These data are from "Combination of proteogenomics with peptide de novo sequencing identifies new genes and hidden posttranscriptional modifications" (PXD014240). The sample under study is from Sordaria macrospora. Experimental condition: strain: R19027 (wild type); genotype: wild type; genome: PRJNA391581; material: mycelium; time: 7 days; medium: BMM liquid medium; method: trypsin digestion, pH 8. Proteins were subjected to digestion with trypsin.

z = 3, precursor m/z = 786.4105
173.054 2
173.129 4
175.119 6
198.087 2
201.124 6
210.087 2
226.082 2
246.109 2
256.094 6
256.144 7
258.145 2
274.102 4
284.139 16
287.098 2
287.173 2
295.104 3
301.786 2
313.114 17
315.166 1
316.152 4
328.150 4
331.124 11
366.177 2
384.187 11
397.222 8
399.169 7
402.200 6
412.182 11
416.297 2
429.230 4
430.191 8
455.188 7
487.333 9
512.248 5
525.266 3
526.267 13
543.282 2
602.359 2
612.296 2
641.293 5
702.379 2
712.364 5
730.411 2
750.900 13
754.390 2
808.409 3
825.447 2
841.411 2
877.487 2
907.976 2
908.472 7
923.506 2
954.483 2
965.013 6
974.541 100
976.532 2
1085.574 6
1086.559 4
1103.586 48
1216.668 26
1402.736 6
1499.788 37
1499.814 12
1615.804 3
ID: DGTGVLSIDPWLEPFQDALKR
Assignment confidence: 99%
Formula: C107H165N27O33
Error: +1.4 ppm
Matched intensity: 79%
Fragment matches:
- b2, 173.054
- int(LS-CO), 173.129
- y1, 175.119
- int(LS), 201.124
- a3, 246.109
- b3-H2O, 256.094
- int(PW-CO), 256.144
- int(TGV), 258.145
- b3, 274.102
- int(PW), 284.139
- b4-H2O, 313.114
- int(GTGV), 315.166
- int(SID), 316.152
- b4, 331.124
- int(PWL), 397.222
- int(DPW), 399.169
- a5, 402.200
- b5-H2O, 412.182
- y3, 416.297
- int(LSID), 429.230
- b5, 430.191
- y4, 487.333
- int(IDPW), 512.248
- b6-H2O, 525.266
- int(PWLE), 526.267
- b6, 543.282
- y5, 602.359
- b7-H2O, 612.296
- y6, 730.411
- y7, 877.487
- y15++, 907.976
- y8, 974.541
- y9-H2O, 1085.574
- y9-NH3, 1086.559
- y9, 1103.586
- y10, 1216.668
- y11, 1402.736
- y12, 1499.788